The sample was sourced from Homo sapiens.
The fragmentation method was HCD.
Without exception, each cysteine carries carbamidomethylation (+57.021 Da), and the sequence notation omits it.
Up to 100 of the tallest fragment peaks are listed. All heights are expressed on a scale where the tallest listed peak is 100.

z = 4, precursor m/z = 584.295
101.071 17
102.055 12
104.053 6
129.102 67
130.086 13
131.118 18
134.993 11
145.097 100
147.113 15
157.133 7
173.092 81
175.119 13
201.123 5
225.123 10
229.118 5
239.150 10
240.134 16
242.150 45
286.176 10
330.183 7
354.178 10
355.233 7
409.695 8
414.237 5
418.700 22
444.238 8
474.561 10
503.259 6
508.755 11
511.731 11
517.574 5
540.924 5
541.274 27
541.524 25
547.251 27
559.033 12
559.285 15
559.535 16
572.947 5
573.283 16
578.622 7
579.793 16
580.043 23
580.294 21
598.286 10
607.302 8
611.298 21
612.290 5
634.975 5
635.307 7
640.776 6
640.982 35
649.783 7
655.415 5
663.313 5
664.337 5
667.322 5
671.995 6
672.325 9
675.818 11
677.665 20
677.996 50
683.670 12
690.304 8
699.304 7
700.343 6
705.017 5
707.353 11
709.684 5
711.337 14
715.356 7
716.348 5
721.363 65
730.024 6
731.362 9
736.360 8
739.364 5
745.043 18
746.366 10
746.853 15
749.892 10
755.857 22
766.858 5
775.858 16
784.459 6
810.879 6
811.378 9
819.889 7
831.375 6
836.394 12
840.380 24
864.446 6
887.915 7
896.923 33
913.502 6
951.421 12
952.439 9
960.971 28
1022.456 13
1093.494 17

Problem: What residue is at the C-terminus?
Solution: K, lysine.

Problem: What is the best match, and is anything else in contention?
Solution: {"TALQKLEEAEKAADESERGMK": "99%"}

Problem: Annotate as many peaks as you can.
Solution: 147.113: y1 | 707.353: y6 | 354.178: y6++ | 836.394: y7 | 418.700: y7++ | 951.421: y8 | 1022.456: y9 | 511.731: y9++ | 1093.494: y10 | 547.251: y10++ | 611.298: y11++ | 675.818: y12++ | 711.337: y13++ | 474.561: y13+++ | 775.858: y14++ | 517.574: y14+++ | 840.380: y15++ | 896.923: y16++ | 598.286: y16+++ | 960.971: y17++ | 640.982: y17+++ | 683.670: y18+++ | 721.363: y19+++ | 541.274: y19++++ | 745.043: y20+++ | 559.033: y20++++ | 173.092: b2 | 286.176: b3 | 414.237: b4 | 655.415: b6 | 784.459: b7 | 913.502: b8 | 749.892: b14++ | 730.024: b20+++ | 129.102: y1-H2O | 130.086: y1-NH3 | 409.695: y7-H2O++ | 766.858: y14-H2O++ | 831.375: y15-H2O++ | 887.915: y16-H2O++ | 145.097: a2 | 579.793: precursor-H2O++++ | 580.043: precursor-NH3++++ | 242.150: internal LQ | 101.071: Imm-Q | 102.055: Imm-E | 104.053: Imm-M | 541.524: y19++++ isotope | 559.285: y20++++ isotope | 559.535: y20++++ 2nd isotope | 580.294: precursor-NH3++++ isotope